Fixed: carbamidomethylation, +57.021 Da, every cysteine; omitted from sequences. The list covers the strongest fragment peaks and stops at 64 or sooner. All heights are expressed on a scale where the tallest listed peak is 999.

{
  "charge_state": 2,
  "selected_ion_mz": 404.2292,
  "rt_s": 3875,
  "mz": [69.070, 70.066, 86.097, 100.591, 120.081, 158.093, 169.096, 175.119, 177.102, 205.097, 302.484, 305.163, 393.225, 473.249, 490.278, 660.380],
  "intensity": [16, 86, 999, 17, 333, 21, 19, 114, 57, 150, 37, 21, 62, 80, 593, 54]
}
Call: FGIPAFR
Confidence: 95%
Other possibilities: n/a
Modified residues: none | Precursor mass error: -0.1 ppm | Matched intensity: 97% | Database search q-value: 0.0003 | Observed mass: 806.444 Da
Peak identities:
| m/z | ion |
|---|---|
| 70.066 | immonium P |
| 86.097 | immonium L/I |
| 120.081 | immonium F |
| 158.093 | y1-NH3 |
| 169.096 | int PA |
| 175.119 | y1 |
| 177.102 | a2 |
| 205.097 | b2 |
| 305.163 | y2-NH3 |
| 393.225 | y3 |
| 473.249 | y4-NH3 |
| 490.278 | y4 |
| 660.380 | y6 |

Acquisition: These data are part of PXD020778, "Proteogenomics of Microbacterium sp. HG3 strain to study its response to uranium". Organism of origin: Microbacterium sp. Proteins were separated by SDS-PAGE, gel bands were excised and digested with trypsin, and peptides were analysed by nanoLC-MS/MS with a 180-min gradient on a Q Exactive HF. Sample details: strain: HG3. The protease here was trypsin. Run on Q Exactive HF.